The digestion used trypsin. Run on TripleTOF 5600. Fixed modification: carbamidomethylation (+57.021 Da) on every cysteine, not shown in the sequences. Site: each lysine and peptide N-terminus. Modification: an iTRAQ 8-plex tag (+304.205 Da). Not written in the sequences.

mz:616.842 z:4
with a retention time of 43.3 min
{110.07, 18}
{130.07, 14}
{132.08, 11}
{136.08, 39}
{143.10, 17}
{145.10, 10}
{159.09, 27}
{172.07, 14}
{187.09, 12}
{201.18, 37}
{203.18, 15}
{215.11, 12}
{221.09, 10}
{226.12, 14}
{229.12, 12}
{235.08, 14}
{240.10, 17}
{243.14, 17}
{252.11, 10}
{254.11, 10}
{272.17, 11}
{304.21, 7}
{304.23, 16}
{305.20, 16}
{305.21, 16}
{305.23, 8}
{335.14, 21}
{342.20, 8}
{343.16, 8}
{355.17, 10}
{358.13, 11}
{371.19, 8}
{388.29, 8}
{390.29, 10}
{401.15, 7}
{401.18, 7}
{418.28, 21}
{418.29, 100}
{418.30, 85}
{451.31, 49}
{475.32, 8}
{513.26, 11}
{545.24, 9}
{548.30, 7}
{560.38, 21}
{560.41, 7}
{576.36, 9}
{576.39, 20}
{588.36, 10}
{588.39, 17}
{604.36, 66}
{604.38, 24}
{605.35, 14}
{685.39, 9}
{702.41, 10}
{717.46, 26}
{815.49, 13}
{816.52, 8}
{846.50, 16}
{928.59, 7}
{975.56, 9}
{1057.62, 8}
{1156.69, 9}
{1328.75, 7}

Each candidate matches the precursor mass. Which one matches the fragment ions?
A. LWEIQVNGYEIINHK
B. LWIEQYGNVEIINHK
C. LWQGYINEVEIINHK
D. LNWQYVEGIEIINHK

The answer is B. Matching b and y ions: 9 for A, 11 for B, 9 for C and 7 for D.

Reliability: confident
Ion assignments: 451.31 (y1) | 588.39 (y2) | 702.41 (y3) | 815.49 (y4) | 928.59 (y5) | 1057.62 (y6) | 1156.69 (y7) | 418.30 (b1) | 604.38 (b2) | 717.46 (b3) | 846.50 (b4) | 685.39 (y3-NH3) | 576.39 (a2) | 335.14 (int(YGN)) | 342.20 (int(VEI)) | 343.16 (int(NVE)) | 371.19 (int(IEQ)) | 110.07 (immonium H) | 136.08 (immonium Y) | 159.09 (immonium W) | 305.21 (intact tag)